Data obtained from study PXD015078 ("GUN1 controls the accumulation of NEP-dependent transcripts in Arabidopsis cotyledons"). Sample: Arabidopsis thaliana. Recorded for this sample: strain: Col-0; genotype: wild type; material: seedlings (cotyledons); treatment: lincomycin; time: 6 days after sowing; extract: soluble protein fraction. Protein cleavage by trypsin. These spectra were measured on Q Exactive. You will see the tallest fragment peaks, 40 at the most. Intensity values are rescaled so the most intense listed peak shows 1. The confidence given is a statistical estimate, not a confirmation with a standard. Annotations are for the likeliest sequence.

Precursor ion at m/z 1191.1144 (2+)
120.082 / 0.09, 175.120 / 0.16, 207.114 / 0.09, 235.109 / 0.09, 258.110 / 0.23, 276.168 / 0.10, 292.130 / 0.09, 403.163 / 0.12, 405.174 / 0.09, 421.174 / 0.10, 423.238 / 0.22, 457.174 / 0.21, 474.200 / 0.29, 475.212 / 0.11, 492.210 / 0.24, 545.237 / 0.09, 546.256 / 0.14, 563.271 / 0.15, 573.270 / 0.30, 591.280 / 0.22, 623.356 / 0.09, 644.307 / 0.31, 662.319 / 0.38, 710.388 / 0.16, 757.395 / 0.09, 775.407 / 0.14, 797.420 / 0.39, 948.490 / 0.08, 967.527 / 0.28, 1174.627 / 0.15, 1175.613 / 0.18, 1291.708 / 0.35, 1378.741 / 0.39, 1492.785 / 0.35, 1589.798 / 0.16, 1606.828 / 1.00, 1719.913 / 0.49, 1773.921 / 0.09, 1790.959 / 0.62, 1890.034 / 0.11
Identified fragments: immonium F 120.082, y1 175.120, a2 207.114, b2 235.109, int(GEA) 258.110, y2 276.168, b3 292.130, b4-H2O 403.163, b4 421.174, y3 423.238, b5-H2O 474.200, b5 492.210, b6-H2O 573.270, b6 591.280, y5 623.356, b7-H2O 644.307, b7 662.319, y6 710.388, b8-H2O 757.395, b8 775.407, y7 797.420, y9 967.527, y11-H2O 1174.627, y11-NH3 1175.613, y12 1291.708, y13 1378.741, y14 1492.785, y15-NH3 1589.798, y15 1606.828, y16 1719.913, y17-NH3 1773.921, y17 1790.959, y18 1890.034
Possible sequences:
- SFGEAVAINNSVPQGLSSSIFTR (confidence 99%)
Mods: none; Theoretical neutral mass: 2380.2023 Da; Error: +5.0 ppm; Share of listed intensity explained: 90%; Cleavages seen: 17 of 22; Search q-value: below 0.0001; Protein match: Aldehyde dehydrogenase family 7 member B4 (ALDH7B4, Q9SYG7); Protein positions: 409-431; Precursor neutral mass: 2380.214 Da; Residues whose order the peaks leave open: S1-F2, V12-Q14, G15-L16, S19-I20